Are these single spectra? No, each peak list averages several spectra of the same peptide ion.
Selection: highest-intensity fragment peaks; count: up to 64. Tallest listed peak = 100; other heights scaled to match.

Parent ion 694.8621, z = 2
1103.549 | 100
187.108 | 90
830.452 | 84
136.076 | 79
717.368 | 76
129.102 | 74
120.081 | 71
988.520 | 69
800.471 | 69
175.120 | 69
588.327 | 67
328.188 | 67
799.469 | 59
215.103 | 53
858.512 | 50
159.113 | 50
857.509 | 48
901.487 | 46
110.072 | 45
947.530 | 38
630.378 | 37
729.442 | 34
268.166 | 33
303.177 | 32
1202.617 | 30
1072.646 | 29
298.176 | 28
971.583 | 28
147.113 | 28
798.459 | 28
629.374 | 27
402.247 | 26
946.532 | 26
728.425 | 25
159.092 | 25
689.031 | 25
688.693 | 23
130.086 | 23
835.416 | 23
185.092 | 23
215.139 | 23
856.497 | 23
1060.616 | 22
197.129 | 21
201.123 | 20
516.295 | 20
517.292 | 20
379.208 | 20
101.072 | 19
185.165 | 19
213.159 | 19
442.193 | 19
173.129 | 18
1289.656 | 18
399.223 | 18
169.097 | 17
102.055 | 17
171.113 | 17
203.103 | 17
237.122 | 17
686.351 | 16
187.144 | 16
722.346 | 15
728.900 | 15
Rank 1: VSVDSALEWVQR (firm, 99%)
Elemental formula: C61H97N17O20
Residues whose order the peaks leave open: none
Ion assignments:
101.07 → Imm-Q
102.06 → Imm-E
159.09 → Imm-W
159.11 → a2
169.10 → b2-H2O
175.12 → y1
187.11 → b2
268.17 → b3-H2O
303.18 → y2
402.25 → y3
588.33 → y4
686.35 → parent-NH3(2+)
717.37 → y5
830.45 → y6
901.49 → y7
988.52 → y8
1103.55 → y9
1202.62 → y10
1289.66 → y11

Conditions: Source species: Escherichia coli. Fragmentation: HCD.